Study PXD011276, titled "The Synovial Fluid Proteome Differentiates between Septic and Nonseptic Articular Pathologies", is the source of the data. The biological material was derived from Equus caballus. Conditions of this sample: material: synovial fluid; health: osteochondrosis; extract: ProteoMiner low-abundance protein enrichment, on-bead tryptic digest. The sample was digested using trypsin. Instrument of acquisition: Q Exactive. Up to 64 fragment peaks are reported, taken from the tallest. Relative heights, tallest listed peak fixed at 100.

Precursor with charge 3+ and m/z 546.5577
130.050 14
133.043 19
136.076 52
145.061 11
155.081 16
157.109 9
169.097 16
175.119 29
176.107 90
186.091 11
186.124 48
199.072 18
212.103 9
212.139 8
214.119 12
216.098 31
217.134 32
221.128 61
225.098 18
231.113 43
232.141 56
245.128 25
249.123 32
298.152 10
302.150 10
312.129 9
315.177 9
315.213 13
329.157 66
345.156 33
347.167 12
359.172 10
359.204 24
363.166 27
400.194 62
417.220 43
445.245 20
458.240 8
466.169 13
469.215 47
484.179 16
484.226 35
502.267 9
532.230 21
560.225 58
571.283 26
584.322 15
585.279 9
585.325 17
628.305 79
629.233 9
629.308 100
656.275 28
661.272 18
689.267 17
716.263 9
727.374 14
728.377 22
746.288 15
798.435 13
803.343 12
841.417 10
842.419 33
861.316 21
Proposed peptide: HSDGSYSTFGDHDGR
Assignment confidence: 99%
Modified residues: none; Chemical formula: C67H92N22O27; Precursor error: +0.6 ppm; Share of listed intensity explained: 22%; Backbone bonds with an ion: 8 of 14; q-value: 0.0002; Order not shown by the fragments: H1-S2, D3-S5, Y6-T8, G10-D11
Assignments: 136.08 -> imm Y; 157.11 -> y1-H2O; 175.12 -> y1; 225.10 -> b2; 232.14 -> y2; 312.13 -> a3; 329.16 -> y3-H2O; 347.17 -> y3; 466.17 -> b5-H2O; 484.18 -> b5; 484.23 -> y4; 629.23 -> b6-H2O; 656.28 -> y6; 716.26 -> b7-H2O; 803.34 -> y7